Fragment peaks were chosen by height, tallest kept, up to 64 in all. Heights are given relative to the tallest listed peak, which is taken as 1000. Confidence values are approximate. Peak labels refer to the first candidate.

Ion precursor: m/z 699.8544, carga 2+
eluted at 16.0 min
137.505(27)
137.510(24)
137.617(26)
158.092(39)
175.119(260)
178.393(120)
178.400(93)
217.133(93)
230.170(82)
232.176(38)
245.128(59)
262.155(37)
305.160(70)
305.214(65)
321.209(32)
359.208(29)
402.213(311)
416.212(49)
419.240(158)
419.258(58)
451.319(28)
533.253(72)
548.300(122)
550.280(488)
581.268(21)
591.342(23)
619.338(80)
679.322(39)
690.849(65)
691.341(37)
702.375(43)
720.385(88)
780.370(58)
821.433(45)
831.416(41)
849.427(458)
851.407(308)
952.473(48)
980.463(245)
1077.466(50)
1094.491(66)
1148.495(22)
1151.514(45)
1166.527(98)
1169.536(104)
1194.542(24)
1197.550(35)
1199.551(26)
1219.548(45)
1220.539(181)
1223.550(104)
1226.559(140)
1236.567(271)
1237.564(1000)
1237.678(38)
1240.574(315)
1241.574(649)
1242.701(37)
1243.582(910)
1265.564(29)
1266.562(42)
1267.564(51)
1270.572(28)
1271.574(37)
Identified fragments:
mz,ion
175.119,y1+
419.240,y3+
550.280,y4+
679.322,y5+
780.370,y6+
851.407,y7+
419.258,b1+
548.300,b2+
619.338,b3+
720.385,b4+
849.427,b5+
980.463,b6+
158.092,y1-NH3+
305.160,y2-NH3+
402.213,y3-NH3+
533.253,y4-NH3+
702.375,b4-H2O+
831.416,b5-H2O+
591.342,a3+
821.433,a5+
952.473,a6+
690.849,p-H2O++
691.341,p-NH3++
305.214,whole tag
Rank 1: [TMTpro]-NEATEMPFR
Confidence in the match: 0.99
Formula: C54[13C]7H96N14[15N]2O19S; Theoretical neutral mass: 1397.6934 Da; Precursor mass error: +0.6 ppm; Backbone bonds with an ion: 7 of 8; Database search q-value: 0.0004; Protein match: Protein arginine N-methyltransferase SFM1 (SFM1, Q12314); Location: 173-181; Neutral mass: 1397.694 Da; Stretches of unproven order: P7-F8

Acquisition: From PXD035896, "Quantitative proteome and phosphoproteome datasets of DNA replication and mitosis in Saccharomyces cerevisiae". The sample was prepared from Saccharomyces cerevisiae. Conditions of this sample: strain: W303; material: cells; genotype: wild type; medium: YEPD (yeast extract, peptone, glucose); method: TMT isobaric labelling. Proteolysis was carried out with trypsin. Acquired with HCD fragmentation.